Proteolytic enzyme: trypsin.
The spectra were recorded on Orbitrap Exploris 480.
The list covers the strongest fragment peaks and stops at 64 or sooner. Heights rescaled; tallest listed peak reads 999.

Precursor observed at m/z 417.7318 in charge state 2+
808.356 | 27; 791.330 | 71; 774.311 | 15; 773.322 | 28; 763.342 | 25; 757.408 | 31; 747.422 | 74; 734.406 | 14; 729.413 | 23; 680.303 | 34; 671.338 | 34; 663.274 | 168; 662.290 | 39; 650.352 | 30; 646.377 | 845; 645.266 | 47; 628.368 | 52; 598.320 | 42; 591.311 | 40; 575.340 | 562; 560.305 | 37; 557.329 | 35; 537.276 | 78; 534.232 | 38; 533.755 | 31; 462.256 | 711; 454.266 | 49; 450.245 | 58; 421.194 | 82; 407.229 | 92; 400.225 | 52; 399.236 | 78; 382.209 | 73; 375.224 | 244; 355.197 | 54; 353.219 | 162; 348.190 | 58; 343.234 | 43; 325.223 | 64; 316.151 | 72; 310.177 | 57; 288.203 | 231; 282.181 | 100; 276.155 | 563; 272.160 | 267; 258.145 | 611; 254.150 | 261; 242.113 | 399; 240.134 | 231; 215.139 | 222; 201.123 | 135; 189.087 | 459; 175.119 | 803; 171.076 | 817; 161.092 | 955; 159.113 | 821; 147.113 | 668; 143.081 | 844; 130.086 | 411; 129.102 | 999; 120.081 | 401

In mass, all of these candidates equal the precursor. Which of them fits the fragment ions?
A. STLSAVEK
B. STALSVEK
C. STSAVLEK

(B)
Match counts for b and y ions: 6 for A, 8 for B and 5 for C.

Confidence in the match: almost certain, 99%
Peak annotations: y1-H2O (129.102); y1-NH3 (130.086); y1 (147.113); a2 (161.092); b2-H2O (171.076); b2 (189.087); int LS (201.123); b3-H2O (242.113); int ALS-H2O (254.150); y2-H2O (258.145); int ALS (272.160); y2 (276.155); int SVE (316.151); b4-H2O (355.197); y3 (375.224); y4 (462.256); y5-H2O (557.329); y5 (575.340); y6-H2O (628.368); y6 (646.377); y7-H2O (729.413); y7 (747.422)